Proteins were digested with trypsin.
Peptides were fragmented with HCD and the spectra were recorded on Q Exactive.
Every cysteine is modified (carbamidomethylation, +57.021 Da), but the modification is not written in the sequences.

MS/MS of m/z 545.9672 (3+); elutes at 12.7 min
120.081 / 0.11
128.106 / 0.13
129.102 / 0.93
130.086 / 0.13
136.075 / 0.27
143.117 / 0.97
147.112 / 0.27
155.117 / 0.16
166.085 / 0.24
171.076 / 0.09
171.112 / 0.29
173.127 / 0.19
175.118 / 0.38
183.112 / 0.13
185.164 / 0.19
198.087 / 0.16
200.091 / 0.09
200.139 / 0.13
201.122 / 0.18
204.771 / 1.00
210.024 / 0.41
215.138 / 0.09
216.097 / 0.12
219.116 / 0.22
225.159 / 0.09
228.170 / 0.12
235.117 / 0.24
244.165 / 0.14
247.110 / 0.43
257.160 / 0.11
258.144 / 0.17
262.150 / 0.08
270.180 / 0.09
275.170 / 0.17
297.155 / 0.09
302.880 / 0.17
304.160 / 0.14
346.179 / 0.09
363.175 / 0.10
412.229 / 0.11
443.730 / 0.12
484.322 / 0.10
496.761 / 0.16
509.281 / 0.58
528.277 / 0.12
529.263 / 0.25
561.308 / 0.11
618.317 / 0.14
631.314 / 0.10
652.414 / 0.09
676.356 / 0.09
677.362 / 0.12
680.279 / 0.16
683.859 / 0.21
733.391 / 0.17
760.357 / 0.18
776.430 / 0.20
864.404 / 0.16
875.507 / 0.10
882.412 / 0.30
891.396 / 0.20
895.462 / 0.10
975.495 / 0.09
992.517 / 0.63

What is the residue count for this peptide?
15 amino acid residues.

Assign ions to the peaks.
| m/z | ion |
|---|---|
| 147.112 | y1 +K |
| 275.170 | y2 +Q |
| 412.229 | y3 +H |
| 509.281 | y4 +P |
| 895.462 | y8 |
| 992.517 | y9 +P |
| 496.761 | y9²⁺ |
| 683.859 | y12²⁺ +M[+15.9949]VK |
| 733.391 | y13²⁺ +V |
| 171.112 | b2 +GL |
| 270.180 | b3 +V |
| 129.102 | y1-H2O |
| 130.086 | y1-NH3 |
| 257.160 | y2-H2O |
| 258.144 | y2-NH3 |
| 975.495 | y9-NH3 |
| 143.117 | a2 |
| 346.179 | internal VM[+15.9949]V |
| 363.175 | internal PHQ |

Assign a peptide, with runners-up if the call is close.
GLVM[+15.9949]VKPGSIQ[+0.9840]PHQK 0.95

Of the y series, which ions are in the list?
y1, y2, y3, y4, y8, y9, y12 and y13.

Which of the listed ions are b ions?
b2 and b3.